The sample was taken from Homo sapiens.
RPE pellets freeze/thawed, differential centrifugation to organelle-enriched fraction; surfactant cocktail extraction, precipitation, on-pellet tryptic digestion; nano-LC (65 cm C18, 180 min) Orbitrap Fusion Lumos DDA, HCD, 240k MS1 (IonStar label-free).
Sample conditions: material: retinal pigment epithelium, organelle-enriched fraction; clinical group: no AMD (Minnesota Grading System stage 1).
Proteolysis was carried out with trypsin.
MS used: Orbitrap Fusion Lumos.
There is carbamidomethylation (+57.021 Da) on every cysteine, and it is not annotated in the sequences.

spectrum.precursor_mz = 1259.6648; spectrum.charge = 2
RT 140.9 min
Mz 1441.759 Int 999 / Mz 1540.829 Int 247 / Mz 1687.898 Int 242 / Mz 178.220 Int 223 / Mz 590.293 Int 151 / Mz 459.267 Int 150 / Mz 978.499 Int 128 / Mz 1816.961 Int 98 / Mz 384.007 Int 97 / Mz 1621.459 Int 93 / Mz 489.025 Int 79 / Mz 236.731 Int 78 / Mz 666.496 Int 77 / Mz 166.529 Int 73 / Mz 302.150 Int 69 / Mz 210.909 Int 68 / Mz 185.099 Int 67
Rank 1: ATFAQALQFVPETQVSLLDNGLR
Certainty: 0.60
Peak annotations: 302.150: b3-H2O | 459.267: y4 | 590.293: b6 | 978.499: b9 | 1441.759: y13 | 1540.829: y14 | 1687.898: y15